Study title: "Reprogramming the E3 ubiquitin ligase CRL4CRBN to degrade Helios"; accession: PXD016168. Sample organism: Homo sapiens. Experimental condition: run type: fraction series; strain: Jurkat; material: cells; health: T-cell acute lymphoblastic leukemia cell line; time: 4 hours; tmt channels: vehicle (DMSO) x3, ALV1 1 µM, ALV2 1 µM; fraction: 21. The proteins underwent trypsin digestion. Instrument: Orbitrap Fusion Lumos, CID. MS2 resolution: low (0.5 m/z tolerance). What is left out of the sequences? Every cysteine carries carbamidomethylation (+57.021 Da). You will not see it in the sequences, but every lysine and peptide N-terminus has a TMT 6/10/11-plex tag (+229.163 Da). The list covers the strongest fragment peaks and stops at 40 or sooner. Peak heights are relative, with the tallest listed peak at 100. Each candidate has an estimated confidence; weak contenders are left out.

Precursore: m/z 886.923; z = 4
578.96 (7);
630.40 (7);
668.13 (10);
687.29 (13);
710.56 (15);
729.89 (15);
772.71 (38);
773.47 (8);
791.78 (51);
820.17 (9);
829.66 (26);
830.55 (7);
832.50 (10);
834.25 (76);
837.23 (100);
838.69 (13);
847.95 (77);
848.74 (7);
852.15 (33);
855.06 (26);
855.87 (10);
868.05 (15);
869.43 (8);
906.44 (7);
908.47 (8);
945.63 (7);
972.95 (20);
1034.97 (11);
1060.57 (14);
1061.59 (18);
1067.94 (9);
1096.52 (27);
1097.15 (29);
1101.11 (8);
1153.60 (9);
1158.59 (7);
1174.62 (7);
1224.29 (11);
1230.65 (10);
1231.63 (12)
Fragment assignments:
m/z 630.40: y_5
m/z 945.63: y_8
m/z 1060.57: y_9
m/z 1230.65: y_11
m/z 837.23: y_16^2+
m/z 578.96: b_10^2+
m/z 710.56: b_20^3+
m/z 791.78: b_23^3+
m/z 772.71: b_22^3+ or y_15^2+
m/z 1067.94: y_31^3+ or b_30^3+
Candidate: GGAFEGTLHGPFGHGYGEGAGEGIDDAEWVVAR
ID confidence: 90%
PTMs: only the fixed ones
Monoisotopic mass: 3543.6646 Da
Share of listed intensity explained: 32%
Backbone bonds with an ion: 8 of 32
Protein's organism: Homo sapiens
Observed mass: 3543.663 Da
Residues the ladder does not order: G1-G10, P11-G17, E18-A20, G21-E22, D26-E28, W29-R33